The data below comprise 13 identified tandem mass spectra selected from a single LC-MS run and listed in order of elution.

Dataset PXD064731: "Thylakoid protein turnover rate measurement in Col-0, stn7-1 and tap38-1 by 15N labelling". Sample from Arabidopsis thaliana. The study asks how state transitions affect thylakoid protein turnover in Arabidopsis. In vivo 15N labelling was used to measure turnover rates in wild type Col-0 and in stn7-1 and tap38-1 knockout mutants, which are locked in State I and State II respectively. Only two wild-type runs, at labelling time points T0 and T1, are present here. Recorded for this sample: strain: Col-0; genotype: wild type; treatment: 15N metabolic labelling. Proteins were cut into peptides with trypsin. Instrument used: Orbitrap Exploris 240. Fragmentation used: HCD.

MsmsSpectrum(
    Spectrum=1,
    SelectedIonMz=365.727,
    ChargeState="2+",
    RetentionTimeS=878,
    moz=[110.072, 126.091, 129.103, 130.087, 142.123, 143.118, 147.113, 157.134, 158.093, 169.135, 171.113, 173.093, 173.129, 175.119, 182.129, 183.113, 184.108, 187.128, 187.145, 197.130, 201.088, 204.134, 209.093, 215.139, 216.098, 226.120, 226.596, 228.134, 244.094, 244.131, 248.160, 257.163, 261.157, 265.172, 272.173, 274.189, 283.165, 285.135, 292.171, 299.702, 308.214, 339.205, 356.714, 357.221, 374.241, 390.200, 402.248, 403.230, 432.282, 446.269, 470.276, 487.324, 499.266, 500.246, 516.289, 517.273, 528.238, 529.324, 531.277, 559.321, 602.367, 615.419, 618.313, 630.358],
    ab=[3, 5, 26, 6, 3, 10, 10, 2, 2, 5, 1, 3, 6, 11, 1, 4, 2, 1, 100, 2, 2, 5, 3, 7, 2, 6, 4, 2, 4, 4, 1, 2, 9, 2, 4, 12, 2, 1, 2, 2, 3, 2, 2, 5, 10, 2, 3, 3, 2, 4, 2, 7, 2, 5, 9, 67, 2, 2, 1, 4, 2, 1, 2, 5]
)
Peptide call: DKILGGK - almost certain
Formula: C32H59N9O10; Bonds covered: 6 of 6; Observed mass: 729.439 Da
Annotation:
129.103,y(1)-H2O
130.087,y(1)-NH3
147.113,y(1)
204.134,y(2)
226.120,b(2)-H2O
244.131,b(2)
261.157,y(3)
299.702,y(6)-NH3++
308.214,y(6)++
339.205,b(3)-H2O
374.241,y(4)
487.324,y(5)
615.419,y(6)

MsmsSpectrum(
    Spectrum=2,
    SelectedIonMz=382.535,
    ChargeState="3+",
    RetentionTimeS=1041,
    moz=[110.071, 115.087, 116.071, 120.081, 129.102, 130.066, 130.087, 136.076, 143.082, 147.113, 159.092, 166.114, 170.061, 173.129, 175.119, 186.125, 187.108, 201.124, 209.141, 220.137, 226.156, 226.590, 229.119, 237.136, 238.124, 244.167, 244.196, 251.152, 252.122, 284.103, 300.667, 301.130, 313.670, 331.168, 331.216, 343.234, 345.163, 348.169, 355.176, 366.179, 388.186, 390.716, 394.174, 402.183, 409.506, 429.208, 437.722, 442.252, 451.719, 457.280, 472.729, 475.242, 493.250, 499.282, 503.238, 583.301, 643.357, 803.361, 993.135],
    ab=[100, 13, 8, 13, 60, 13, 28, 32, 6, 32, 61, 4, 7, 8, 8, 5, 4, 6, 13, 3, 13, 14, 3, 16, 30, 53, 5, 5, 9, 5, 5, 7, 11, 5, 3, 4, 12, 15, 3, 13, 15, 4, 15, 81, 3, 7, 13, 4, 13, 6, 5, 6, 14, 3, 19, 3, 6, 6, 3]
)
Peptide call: HVEHWNVPK - almost certain
Formula: C53H76N16O13; Bonds covered: 7 of 8; Observed mass: 1144.583 Da
Annotation:
110.071,H immonium
129.102,y(1)-H2O
130.087,y(1)-NH3
147.113,y(1)
159.092,W immonium
201.124,int VE-CO
209.141,a(2)
226.156,y(2)-H2O
229.119,int VE
237.136,b(2)
244.167,y(2)
252.122,b(4)++
301.130,int WN
313.670,y(5)-NH3++
343.234,y(3)
345.163,b(5)++
348.169,b(3)-H2O
366.179,b(3)
390.716,y(6)++
402.183,b(6)++
451.719,b(7)++
457.280,y(4)
475.242,a(4)
503.238,b(4)
643.357,y(5)
803.361,b(6)

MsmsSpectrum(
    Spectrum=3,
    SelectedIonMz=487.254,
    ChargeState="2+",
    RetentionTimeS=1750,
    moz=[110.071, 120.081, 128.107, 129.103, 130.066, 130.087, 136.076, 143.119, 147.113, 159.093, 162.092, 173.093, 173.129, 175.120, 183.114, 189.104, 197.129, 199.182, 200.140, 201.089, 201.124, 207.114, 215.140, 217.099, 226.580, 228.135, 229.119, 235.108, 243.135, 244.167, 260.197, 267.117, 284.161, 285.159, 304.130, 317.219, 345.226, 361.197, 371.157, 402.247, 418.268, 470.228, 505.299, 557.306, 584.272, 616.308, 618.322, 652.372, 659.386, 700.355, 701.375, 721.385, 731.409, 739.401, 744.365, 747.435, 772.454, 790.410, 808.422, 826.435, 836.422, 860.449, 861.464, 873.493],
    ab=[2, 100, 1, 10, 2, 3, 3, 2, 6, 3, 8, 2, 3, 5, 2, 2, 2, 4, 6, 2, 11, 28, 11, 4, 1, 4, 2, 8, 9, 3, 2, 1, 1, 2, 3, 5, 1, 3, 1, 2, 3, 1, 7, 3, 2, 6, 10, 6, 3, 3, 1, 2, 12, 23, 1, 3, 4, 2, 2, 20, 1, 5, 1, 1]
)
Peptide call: FSSFSTGLK - almost certain
Formula: C45H68N10O14; Bonds covered: 8 of 8; Observed mass: 972.493 Da
Annotation:
120.081,F immonium
129.103,y(1)-H2O
130.087,y(1)-NH3
147.113,y(1)
201.124,y(4)-NH3++
207.114,a(2)
217.099,b(2)-H2O
235.108,b(2)
260.197,y(2)
304.130,b(3)-H2O
317.219,y(3)
361.197,y(7)-H2O++
418.268,y(4)
505.299,y(5)
652.372,y(6)
721.385,y(7)-H2O
739.401,y(7)
808.422,y(8)-H2O
826.435,y(8)

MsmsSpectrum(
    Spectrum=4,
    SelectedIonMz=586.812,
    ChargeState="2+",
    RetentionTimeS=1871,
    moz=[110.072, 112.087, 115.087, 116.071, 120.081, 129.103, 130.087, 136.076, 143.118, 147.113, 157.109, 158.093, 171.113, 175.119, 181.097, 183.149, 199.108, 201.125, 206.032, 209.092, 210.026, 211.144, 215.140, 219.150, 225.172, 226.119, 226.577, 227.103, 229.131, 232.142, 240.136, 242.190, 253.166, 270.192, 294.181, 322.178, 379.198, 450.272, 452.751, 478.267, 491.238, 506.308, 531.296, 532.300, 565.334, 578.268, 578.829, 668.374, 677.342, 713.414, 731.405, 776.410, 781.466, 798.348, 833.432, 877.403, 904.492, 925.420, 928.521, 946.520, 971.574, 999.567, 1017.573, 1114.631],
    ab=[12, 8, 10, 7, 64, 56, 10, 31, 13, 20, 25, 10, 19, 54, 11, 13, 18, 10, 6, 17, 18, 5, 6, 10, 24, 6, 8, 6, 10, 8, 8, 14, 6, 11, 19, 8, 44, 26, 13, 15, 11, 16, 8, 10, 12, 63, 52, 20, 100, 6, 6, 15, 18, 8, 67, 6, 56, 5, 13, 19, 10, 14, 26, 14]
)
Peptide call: EPIGVVSVC(cam)GR - almost certain
Formula: C49H85N15O16S; Bonds covered: 8 of 10; Observed mass: 1171.609 Da
Annotation:
112.087,R-NH3 immonium
157.109,y(1)-H2O
158.093,y(1)-NH3
175.119,y(1)
199.108,a(2)
209.092,b(2)-H2O
227.103,b(2)
232.142,y(2)
322.178,b(3)-H2O
379.198,b(4)-H2O
478.267,b(5)-H2O
491.238,y(4)
578.268,y(5)
677.342,y(6)
776.410,y(7)
833.432,y(8)
946.520,y(9)

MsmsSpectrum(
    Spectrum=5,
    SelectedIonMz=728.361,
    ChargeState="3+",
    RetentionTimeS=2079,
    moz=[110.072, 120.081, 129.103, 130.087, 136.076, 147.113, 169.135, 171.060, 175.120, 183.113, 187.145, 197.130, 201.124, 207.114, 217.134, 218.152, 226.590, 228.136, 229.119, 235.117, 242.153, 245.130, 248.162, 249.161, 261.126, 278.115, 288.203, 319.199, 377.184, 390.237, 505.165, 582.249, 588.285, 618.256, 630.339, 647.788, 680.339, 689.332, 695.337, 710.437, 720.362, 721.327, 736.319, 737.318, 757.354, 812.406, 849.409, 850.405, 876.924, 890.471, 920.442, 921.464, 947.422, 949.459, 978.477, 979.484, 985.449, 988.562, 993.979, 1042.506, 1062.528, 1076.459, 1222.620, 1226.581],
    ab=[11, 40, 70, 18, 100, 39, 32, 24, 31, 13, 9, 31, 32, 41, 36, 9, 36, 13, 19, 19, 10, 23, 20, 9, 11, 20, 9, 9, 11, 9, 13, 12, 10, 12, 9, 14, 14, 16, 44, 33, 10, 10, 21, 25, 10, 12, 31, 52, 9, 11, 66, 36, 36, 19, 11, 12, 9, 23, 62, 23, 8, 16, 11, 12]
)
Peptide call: VPFSESDRTDQPASLYAATK - highly likely
Formula: C95H147N25O34; Bonds covered: 9 of 19; Observed mass: 2182.061 Da
Annotation:
120.081,F immonium
129.103,y(1)-H2O
130.087,y(1)-NH3
136.076,Y immonium
147.113,y(1)
169.135,a(2)
197.130,b(2)
248.162,y(2)
319.199,y(3)
390.237,y(4)
695.337,y(19)+++
812.406,y(15)++
876.924,y(16)++
920.442,y(17)++
993.979,y(18)++
1042.506,y(19)++

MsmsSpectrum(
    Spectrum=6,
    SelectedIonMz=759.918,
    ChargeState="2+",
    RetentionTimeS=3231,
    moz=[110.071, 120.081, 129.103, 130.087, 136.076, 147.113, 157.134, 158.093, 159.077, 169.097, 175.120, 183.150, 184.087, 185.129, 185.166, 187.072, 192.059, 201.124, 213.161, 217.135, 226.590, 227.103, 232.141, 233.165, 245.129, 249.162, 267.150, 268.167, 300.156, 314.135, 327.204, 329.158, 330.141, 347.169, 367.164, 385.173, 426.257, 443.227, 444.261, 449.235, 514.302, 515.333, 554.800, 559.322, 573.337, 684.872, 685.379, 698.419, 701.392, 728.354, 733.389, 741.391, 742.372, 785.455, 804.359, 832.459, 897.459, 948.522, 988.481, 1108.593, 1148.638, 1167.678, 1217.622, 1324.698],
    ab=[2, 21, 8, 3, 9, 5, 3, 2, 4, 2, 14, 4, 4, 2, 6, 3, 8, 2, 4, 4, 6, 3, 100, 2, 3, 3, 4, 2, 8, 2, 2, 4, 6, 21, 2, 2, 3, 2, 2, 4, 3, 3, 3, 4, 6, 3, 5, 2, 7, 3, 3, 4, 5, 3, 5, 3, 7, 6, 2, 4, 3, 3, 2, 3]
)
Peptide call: AIDASIYSPELIAR - highly likely
Formula: C68H111N17O22; Bonds covered: 7 of 13; Observed mass: 1517.821 Da
Annotation:
136.076,Y immonium
157.134,a(2)
158.093,y(1)-NH3
175.120,y(1)
185.129,b(2)
300.156,b(3)
698.419,y(6)
785.455,y(7)
948.522,y(8)
1148.638,y(10)

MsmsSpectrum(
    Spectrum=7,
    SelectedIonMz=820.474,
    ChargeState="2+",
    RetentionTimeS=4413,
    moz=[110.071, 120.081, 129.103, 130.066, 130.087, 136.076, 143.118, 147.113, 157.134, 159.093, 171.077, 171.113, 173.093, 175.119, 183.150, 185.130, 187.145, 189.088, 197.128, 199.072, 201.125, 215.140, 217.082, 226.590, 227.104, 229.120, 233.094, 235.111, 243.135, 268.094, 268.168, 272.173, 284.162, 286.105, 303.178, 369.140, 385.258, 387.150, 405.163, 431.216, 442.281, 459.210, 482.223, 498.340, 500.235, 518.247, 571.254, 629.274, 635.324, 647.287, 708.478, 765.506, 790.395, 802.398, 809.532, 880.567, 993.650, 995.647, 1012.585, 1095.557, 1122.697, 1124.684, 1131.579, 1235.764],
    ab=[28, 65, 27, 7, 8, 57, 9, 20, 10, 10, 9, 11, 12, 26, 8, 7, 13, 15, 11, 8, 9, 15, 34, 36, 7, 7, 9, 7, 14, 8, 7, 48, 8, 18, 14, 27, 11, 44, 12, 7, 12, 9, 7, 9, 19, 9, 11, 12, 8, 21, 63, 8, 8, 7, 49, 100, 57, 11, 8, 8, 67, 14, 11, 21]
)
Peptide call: DTSTLEIATPILIPR - almost certain
Formula: C73H126N18O24; Bonds covered: 11 of 14; Observed mass: 1638.933 Da
Annotation:
157.134,int IA-CO
173.093,int AT
175.119,y(1)
185.130,int IA
187.145,int TL-CO
189.088,a(2)
197.128,int TL-H2O
199.072,b(2)-H2O
215.140,int TL
217.082,b(2)
243.135,int LE
272.173,y(2)
286.105,b(3)-H2O
385.258,y(3)
387.150,b(4)-H2O
405.163,b(4)
431.216,int STLE
498.340,y(4)
500.235,b(5)-H2O
518.247,b(5)
629.274,b(6)-H2O
647.287,b(6)
708.478,y(6)
809.532,y(7)
880.567,y(8)
993.650,y(9)
1122.697,y(10)
1235.764,y(11)

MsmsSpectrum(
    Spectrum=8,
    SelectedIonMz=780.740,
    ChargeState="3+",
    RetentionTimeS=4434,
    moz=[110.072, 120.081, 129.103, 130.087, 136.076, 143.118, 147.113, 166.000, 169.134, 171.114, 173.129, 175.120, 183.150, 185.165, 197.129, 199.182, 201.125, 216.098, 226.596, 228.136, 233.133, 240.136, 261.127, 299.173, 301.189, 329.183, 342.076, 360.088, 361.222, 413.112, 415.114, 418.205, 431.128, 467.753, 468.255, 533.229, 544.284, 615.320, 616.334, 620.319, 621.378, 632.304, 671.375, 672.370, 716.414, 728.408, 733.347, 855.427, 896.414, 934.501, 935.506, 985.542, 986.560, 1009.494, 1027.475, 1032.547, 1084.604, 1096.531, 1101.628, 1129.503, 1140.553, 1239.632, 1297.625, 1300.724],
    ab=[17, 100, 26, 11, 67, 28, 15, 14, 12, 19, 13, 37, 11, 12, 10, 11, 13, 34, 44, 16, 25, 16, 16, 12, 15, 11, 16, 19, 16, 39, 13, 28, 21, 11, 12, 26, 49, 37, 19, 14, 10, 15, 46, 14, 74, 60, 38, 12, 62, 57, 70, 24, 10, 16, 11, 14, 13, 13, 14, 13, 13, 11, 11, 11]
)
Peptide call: AAFGLGVAATALNSSLYTVDGGER - highly likely
Formula: C102H162N28O35; Bonds covered: 10 of 23; Observed mass: 2339.198 Da
Annotation:
120.081,F immonium
136.076,Y immonium
175.120,y(1)
228.136,int GLG
299.173,int ALN
418.205,y(4)
533.229,y(5)
616.334,b(7)
632.304,y(6)
733.347,y(7)
896.414,y(8)
1009.494,y(9)
1096.531,y(10)
1297.625,y(12)

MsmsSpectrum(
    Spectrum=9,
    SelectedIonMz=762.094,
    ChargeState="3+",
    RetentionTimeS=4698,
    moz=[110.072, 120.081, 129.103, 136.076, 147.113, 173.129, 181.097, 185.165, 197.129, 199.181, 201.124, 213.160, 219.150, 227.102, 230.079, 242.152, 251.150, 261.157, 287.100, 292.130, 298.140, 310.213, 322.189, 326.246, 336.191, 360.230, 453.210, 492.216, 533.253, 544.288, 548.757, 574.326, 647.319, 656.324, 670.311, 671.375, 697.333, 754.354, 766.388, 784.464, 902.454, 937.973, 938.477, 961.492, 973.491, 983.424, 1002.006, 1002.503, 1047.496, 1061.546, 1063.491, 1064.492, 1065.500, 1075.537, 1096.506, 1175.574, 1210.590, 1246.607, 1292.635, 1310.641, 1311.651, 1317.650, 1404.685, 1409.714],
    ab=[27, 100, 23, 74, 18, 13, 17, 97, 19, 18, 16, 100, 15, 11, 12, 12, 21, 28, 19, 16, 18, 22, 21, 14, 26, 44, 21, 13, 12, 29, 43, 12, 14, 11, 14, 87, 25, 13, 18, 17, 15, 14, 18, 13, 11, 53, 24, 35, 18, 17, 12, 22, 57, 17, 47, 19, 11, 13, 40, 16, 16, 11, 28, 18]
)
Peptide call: LVLAGLSLISAASAYALHEQEK - highly likely
Formula: C103H170N26O32; Bonds covered: 9 of 21; Observed mass: 2283.260 Da
Annotation:
110.072,H immonium
129.103,y(1)-H2O
136.076,Y immonium
147.113,y(1)
185.165,a(2)
213.160,b(2)
242.152,int LAG
322.189,int ALH
326.246,b(3)
533.253,y(4)
670.311,y(5)
1175.574,y(10)
1246.607,y(11)
1317.650,y(12)
1404.685,y(13)

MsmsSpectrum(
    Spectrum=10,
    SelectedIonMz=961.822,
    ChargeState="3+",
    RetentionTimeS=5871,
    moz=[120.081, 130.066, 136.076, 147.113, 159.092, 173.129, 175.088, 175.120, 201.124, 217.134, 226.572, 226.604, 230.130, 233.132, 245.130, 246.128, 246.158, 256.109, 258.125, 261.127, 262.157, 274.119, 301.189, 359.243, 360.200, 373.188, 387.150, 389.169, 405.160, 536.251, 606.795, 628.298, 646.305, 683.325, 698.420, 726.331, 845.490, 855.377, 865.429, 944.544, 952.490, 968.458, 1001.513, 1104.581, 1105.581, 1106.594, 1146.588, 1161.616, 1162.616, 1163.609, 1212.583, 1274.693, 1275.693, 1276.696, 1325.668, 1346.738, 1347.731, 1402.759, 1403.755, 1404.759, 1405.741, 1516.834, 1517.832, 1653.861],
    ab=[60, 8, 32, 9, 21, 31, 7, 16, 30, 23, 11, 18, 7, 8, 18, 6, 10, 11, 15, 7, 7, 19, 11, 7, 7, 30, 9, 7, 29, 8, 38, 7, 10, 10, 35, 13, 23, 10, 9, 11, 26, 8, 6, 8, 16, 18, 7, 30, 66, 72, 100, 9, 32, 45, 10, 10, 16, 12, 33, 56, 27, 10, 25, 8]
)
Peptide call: SIFPFQYFSIGASLIPFIEHNDANR - highly likely
Formula: C136H195N33O37; Bonds covered: 10 of 24; Observed mass: 2882.444 Da
Annotation:
120.081,F immonium
136.076,Y immonium
173.129,a(2)
175.120,y(1)
201.124,b(2)
360.200,y(3)
373.188,int PFQ
536.251,int PFQY
606.795,y(10)++
683.325,int PFQYF
726.331,y(6)
855.377,y(7)
865.429,b(7)-H2O
968.458,y(8)
1146.588,y(20)++
1212.583,y(10)
1325.668,y(11)
1653.861,y(15)

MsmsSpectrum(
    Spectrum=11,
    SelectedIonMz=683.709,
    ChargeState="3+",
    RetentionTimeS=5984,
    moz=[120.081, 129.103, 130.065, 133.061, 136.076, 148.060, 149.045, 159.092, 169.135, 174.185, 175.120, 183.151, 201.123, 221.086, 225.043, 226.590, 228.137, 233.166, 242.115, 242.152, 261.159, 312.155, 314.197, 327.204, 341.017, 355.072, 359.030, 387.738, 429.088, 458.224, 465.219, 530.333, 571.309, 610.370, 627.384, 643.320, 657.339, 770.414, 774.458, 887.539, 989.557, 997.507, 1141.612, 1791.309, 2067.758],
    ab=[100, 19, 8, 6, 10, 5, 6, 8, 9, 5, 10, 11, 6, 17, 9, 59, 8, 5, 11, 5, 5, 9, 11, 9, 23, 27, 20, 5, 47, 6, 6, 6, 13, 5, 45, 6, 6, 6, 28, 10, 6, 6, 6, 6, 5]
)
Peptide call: SGPLPVDTFTFIFPILER - highly likely
Formula: C99H149N21O26; Bonds covered: 6 of 17; Observed mass: 2048.105 Da
Annotation:
120.081,F immonium
175.120,y(1)
242.115,b(3)
312.155,int PVD
314.197,y(5)++
530.333,y(4)
627.384,y(5)
774.458,y(6)
887.539,y(7)
997.507,b(10)-H2O

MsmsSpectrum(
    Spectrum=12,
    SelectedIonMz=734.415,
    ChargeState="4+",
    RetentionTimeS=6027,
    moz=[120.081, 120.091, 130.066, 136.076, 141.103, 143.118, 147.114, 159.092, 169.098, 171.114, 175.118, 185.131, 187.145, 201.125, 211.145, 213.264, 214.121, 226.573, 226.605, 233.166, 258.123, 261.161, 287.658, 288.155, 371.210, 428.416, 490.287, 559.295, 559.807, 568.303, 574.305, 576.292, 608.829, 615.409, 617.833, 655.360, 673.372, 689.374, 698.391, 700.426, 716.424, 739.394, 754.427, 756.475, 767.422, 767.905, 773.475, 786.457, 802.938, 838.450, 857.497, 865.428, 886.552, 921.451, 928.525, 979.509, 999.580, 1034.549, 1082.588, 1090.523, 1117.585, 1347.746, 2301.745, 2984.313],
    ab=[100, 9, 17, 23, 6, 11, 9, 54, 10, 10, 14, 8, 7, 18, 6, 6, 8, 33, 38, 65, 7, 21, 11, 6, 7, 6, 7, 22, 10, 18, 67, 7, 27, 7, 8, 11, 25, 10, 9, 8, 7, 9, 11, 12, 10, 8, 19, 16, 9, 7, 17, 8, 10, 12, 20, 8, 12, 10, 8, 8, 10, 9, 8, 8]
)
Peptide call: LFPGPHLYAGAGITVLWAAAAALVPAMQK - highly likely
Formula: C140H216N34O33S; Bonds covered: 9 of 28; Observed mass: 2933.631 Da
Annotation:
120.081,F immonium
136.076,Y immonium
141.103,int PA-CO
143.118,int GI-CO
147.114,y(1)
159.092,W immonium
169.098,int PA
171.114,int GI
185.131,int AL
201.125,int TV
214.121,int AAA
233.166,a(2)
258.123,int WA
261.161,b(2)
287.658,y(5)++
371.210,int LWA
574.305,y(5)
673.372,y(6)
689.374,b(14)-H2O++
698.391,b(14)++
786.457,y(7)
857.497,y(8)
928.525,y(9)
999.580,y(10)

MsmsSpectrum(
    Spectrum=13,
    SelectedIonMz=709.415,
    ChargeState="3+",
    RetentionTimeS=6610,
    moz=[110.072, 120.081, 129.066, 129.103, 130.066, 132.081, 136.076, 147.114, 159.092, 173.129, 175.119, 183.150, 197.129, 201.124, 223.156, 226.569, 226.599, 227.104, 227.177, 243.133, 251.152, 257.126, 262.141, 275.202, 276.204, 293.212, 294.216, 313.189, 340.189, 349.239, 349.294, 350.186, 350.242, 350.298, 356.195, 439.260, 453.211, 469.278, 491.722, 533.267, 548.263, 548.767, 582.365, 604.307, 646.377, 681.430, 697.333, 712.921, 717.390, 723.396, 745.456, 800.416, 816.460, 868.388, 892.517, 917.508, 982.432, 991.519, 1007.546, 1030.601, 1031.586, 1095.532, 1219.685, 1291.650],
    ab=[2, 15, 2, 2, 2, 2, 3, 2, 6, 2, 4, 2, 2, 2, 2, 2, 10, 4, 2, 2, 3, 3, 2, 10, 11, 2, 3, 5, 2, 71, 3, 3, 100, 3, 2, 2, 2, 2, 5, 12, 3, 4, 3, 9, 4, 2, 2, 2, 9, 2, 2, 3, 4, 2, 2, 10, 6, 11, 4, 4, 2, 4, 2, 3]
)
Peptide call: GAQVLIVPELVDFVVTALDK - highly likely
Formula: C99H164N22O29; Bonds covered: 13 of 19; Observed mass: 2125.223 Da
Annotation:
120.081,F immonium
129.066,b(2)
129.103,y(1)-H2O
147.114,y(1)
257.126,b(3)
262.141,y(2)
356.195,b(4)
469.278,b(5)
582.365,b(6)
646.377,y(6)
681.430,b(7)
723.396,y(13)++
745.456,y(7)
892.517,y(8)
1007.546,y(9)
1219.685,y(11)
Probably mixed in: HLSDPFGNNLLTVIAGTAER [z=3] - y(1) 175.119, b(2) 251.152, b(4) 453.211, y(5) 533.267, y(6) 604.307, b(6) 697.333, y(7) 717.390, y(8) 816.460, y(9) 917.508, b(10) 1095.532